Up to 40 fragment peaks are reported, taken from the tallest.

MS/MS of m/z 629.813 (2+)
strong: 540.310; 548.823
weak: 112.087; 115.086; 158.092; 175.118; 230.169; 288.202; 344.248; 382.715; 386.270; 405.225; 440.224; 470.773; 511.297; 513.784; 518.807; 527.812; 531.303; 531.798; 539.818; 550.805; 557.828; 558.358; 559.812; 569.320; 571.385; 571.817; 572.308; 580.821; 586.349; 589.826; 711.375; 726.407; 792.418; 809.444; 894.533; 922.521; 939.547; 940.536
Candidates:
  [TMT6plex]-RAEAS[Phospho]M[Oxidation]LR, probability 0.99
Theoretical neutral mass: 1257.6104 Da; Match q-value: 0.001; Species: Chlamydomonas reinhardtii
Explained peaks: 175.118 (y1), 288.202 (y2), 386.270 (b1), 586.349 (b3), 158.092 (y1-NH3), 569.320 (b3-NH3), 726.407 (b5-H3PO4), 558.358 (a3), 580.821 (prec-H3PO4^2), 112.087 (immonium R-NH3), 230.169 (intact tag)

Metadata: The biological source of the sample is Chlamydomonas reinhardtii. Conditions of this sample: method: TMT 6-plex, Q Exactive Plus. Cleavage enzyme: trypsin. Fragmented by HCD.